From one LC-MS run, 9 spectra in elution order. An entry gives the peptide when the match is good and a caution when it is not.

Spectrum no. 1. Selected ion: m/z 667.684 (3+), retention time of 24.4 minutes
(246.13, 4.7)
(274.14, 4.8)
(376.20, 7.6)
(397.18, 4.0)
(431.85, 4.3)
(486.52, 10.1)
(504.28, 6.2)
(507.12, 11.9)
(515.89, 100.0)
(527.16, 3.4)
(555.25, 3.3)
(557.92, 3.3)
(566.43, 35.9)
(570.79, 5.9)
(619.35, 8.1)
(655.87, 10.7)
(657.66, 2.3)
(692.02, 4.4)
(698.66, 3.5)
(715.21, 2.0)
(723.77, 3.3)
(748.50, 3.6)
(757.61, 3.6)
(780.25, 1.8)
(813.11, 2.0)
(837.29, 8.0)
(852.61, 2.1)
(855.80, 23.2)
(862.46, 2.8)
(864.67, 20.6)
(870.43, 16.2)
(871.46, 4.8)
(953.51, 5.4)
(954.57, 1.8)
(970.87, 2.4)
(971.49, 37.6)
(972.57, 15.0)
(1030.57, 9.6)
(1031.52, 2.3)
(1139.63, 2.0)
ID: C[+57.0215]IPALDSLTPANEDQK[+229.1629], 90%
Calculated monoisotopic mass: 2000.0087 Da | Share of listed intensity explained: 83% | From protein: 60 kDa heat shock protein, mitochondrial (HSPD1, P10809) | Precursor neutral mass: 2000.030 Da
Assignments:
* 376.20 = y1
* 504.28 = y2
* 619.35 = y3
* 748.50 = y4
* 862.46 = y5
* 431.85 = y5++
* 1030.57 = y7
* 515.89 = y7++
* 566.43 = y8++
* 723.77 = y11++
* 864.67 = y14++
* 274.14 = b2
* 555.25 = b5
* 870.43 = b8
* 971.49 = b9
* 486.52 = b9++
* 1139.63 = b11
* 692.02 = b13++
* 953.51 = b9-H2O
* 246.13 = a2
* 855.80 = y14-H2O++ or y14-NH3++
* 871.46 = b8 isotope
* 954.57 = b9-H2O isotope
* 972.57 = b9 isotope
* 1031.52 = y7 isotope

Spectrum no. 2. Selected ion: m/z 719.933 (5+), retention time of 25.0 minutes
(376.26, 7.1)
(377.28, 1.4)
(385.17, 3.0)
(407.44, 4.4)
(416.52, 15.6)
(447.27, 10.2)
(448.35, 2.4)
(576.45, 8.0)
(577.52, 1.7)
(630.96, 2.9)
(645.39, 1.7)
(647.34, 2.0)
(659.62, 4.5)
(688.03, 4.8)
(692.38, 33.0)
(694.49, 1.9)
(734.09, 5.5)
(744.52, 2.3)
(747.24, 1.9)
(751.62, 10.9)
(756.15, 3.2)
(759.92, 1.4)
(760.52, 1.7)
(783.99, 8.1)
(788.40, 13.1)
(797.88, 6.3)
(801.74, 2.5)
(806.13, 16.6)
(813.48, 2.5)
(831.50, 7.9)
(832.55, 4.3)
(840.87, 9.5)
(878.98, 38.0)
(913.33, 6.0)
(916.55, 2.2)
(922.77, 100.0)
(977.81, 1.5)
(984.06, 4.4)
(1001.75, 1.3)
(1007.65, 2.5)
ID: [+229.1629]-SLEC[+57.0215]VSHEVDSHYC[+57.0215]PSC[+57.0215]LENMPSAEAK[+229.1629] selected as M+1, 80% / [+229.1629]-SLEC[+57.0215]VSHEVDSHYC[+57.0215]PSC[+57.0215]LEN[+0.9840]MPSAEAK[+229.1629], 5%
A deamidated peptide is hard to tell from a heavier isotope of the unmodified one.
From protein: Dynactin subunit 4 (DCTN4, Q9UJW0) | Precursor neutral mass: 3594.629 Da (M+1 peak)
Assignments (best match):
* 376.26 = y1
* 447.27 = y2
* 576.45 = y3
* 647.34 = y4
* 831.50 = y6
* 416.52 = y6++
* 813.48 = y6-H2O
* 377.28 = y1 isotope
* 448.35 = y2 isotope
* 577.52 = y3 isotope
* 832.55 = y6 isotope

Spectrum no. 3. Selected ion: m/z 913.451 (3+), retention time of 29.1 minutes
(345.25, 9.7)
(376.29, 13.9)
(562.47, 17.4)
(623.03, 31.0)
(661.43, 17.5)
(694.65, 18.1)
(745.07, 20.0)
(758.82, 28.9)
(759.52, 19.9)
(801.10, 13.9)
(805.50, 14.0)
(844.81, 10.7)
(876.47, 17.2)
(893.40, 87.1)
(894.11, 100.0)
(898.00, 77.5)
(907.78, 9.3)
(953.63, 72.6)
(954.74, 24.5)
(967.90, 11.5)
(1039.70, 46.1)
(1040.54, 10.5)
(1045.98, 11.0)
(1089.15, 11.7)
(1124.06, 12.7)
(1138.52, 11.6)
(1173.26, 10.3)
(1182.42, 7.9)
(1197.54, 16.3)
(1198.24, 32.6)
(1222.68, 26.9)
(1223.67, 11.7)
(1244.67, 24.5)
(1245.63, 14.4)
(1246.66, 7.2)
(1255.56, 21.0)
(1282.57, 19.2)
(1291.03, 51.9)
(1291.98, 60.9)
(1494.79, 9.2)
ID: no reliable match
Precursor neutral mass: 2737.331 Da

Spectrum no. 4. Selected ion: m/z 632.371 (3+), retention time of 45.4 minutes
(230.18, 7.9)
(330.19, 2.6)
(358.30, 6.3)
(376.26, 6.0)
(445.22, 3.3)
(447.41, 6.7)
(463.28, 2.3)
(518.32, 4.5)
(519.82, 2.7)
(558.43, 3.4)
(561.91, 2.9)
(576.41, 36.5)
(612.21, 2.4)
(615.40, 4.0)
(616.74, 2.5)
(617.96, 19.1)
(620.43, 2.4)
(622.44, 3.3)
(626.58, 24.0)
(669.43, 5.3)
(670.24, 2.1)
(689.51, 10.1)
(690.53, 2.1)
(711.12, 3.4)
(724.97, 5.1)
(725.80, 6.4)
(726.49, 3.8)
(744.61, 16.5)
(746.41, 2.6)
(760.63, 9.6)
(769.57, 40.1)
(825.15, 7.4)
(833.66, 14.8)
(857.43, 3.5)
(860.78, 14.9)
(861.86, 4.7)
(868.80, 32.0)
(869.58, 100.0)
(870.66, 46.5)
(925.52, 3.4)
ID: unassigned
Precursor neutral mass: 1894.091 Da

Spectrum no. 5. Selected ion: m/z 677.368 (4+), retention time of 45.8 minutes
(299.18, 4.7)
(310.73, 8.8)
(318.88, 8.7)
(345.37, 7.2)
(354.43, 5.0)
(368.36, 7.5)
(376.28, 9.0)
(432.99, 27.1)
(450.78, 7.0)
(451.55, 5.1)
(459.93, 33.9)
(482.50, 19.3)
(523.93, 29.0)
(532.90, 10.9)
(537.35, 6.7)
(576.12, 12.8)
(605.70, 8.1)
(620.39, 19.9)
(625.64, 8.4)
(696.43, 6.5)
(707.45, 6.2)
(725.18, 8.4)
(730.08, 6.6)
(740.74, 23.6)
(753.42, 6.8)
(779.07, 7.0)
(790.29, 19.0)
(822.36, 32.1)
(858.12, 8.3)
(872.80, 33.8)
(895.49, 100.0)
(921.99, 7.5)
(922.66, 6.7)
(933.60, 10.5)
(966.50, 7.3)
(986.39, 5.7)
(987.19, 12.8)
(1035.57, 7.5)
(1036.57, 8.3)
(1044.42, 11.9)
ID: unidentified
Precursor neutral mass: 2705.443 Da

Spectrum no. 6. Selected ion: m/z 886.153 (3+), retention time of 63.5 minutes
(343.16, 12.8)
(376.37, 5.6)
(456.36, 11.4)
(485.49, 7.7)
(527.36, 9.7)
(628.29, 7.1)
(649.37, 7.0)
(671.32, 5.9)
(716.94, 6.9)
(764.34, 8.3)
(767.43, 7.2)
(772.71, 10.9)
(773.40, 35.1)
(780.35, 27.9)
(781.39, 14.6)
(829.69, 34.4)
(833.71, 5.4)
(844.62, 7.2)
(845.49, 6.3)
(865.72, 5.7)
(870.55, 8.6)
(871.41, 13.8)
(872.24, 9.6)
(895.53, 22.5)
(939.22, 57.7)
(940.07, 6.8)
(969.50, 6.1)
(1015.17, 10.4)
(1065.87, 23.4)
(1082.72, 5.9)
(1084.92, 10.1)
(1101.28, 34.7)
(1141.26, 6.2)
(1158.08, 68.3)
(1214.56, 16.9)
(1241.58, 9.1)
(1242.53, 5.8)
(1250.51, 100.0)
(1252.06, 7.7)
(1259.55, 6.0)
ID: [+229.1629]-ILATGANVILTTGGIDDMC[+57.0215]LK[+229.1629] with a sodium ion in place of a proton (+21.982 Da) (unlocalised), 90%
From protein: T-complex protein 1 subunit alpha (TCP1, P17987) | Precursor neutral mass: 2655.437 Da
Assignments:
* 376.37 = y1
* 649.37 = y3
* 780.35 = y4
* 895.53 = y5
* 1259.55 = y9
* 844.62 = y13++
* 1015.17 = y17++
* 1065.87 = y18++
* 1101.28 = y19++
* 1158.08 = y20++
* 343.16 = b1
* 456.36 = b2
* 527.36 = b3
* 628.29 = b4
* 870.55 = b7
* 969.50 = b8
* 1082.72 = b9
* 939.22 = b17++
* 1084.92 = b19++
* 1141.26 = b20++
* 1241.58 = y9-H2O
* 781.39 = y4 isotope

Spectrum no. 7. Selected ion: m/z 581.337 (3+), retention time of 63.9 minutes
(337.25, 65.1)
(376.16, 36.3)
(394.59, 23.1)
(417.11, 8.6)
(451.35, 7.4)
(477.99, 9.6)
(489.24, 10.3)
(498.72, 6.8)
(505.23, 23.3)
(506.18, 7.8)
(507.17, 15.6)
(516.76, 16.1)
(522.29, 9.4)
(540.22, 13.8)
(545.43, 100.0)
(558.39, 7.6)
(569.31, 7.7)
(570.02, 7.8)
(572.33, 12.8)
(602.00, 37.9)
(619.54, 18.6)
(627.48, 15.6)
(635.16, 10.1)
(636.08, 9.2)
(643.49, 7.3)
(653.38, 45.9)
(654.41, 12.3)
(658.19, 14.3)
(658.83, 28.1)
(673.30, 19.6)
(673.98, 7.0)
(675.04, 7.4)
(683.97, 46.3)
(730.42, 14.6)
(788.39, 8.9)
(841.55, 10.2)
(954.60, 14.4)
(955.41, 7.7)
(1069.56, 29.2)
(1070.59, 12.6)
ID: ELAILLGMLDPAEK[+229.1629], 99%
Calculated monoisotopic mass: 1740.9898 Da | Share of listed intensity explained: 81% | From protein: Peroxiredoxin-6 (PRDX6, P30041) | Precursor neutral mass: 1740.989 Da
Assignments:
* 376.16 = y1
* 505.23 = y2
* 673.30 = y4
* 337.25 = y4++
* 788.39 = y5
* 394.59 = y5++
* 451.35 = y6++
* 516.76 = y7++
* 545.43 = y8++
* 602.00 = y9++
* 658.83 = y10++
* 540.22 = b5
* 653.38 = b6
* 841.55 = b8
* 954.60 = b9
* 477.99 = b9++
* 1069.56 = b10
* 619.54 = b12++
* 683.97 = b13++
* 558.39 = y3-H2O
* 522.29 = b5-H2O
* 675.04 = b13-H2O++
* 506.18 = y2 isotope
* 654.41 = b6 isotope
* 955.41 = b9 isotope
* 1070.59 = b10 isotope

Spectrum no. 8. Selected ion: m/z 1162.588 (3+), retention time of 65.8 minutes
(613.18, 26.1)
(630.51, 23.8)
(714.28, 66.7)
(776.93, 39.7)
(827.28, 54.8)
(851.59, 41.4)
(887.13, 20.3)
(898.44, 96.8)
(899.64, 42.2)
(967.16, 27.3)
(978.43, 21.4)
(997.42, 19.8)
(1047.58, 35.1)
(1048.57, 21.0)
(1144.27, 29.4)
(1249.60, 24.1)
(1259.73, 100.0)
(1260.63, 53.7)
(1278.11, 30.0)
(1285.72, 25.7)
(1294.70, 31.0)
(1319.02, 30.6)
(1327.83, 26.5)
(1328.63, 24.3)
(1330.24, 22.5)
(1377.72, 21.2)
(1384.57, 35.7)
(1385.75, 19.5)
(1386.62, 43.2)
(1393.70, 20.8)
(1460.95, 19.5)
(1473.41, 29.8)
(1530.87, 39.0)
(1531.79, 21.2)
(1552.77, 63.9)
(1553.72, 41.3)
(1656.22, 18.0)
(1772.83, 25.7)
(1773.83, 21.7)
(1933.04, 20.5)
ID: [+229.1629]-LYQSNLVLVSAIN[+0.9840]GAC[+57.0215]PAGGC[+57.0215]LVALTC[+57.0215]DYR, 25%
Precursor neutral mass: 3484.742 Da
Assignments:
* 613.18 = y4
* 714.28 = y5
* 827.28 = y6
* 898.44 = y7
* 997.42 = y8
* 1384.57 = y12
* 1552.77 = y14
* 776.93 = y14++
* 978.43 = y18++
* 1047.58 = b7
* 1259.73 = b9
* 630.51 = b9++
* 1530.87 = b12
* 1294.70 = b23++
* 1330.24 = b24++
* 1386.62 = b25++
* 1656.22 = b29++
* 1285.72 = b23-H2O++
* 1377.72 = b25-H2O++
* 1048.57 = b7 isotope
* 1260.63 = b9 isotope
* 1385.75 = y12 isotope
* 1531.79 = b12 isotope
* 1553.72 = y14 isotope

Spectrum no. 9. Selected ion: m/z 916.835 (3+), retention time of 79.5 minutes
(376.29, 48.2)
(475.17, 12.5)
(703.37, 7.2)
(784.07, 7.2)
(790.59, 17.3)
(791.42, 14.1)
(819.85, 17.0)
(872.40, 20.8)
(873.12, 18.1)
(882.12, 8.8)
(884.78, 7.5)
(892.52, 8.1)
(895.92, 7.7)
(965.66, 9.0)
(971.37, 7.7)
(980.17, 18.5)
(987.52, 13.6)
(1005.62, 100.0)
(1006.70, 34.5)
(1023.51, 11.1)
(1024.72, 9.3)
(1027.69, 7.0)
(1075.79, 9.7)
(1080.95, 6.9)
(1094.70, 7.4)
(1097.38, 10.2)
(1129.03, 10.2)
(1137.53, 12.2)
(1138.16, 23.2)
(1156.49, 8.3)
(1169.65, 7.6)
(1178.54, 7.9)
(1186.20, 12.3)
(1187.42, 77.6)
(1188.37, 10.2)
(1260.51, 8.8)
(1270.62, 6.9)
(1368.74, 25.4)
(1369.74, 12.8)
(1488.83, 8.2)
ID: [+229.1629]-DDVFLSVPC[+57.0215]ILGQN[+0.9840]GISDLVK[+229.1629], 90%
Calculated monoisotopic mass: 2747.4821 Da | Share of listed intensity explained: 60% | From protein: L-lactate dehydrogenase A chain (LDHA, P00338) | Precursor neutral mass: 2747.483 Da
Assignments:
* 376.29 = y1
* 703.37 = y4
* 790.59 = y5
* 1075.79 = y8
* 872.40 = y14++
* 965.66 = y16++
* 1005.62 = b7
* 1488.83 = b11
* 980.17 = b16++
* 1023.51 = b17++
* 1080.95 = b18++
* 1137.53 = b19++
* 1187.42 = b20++
* 987.52 = b7-H2O
* 971.37 = b16-H2O++
* 1006.70 = b7 isotope

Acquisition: The sample was prepared from Homo sapiens. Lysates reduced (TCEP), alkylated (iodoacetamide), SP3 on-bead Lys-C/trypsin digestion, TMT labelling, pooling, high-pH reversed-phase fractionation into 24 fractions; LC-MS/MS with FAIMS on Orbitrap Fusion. Conditions of this sample: material: cell line lysate. Proteins were proteolysed with trypsin. MS2 spectra: CID, acquired on Orbitrap Fusion. Fragment tolerance: 0.5 m/z.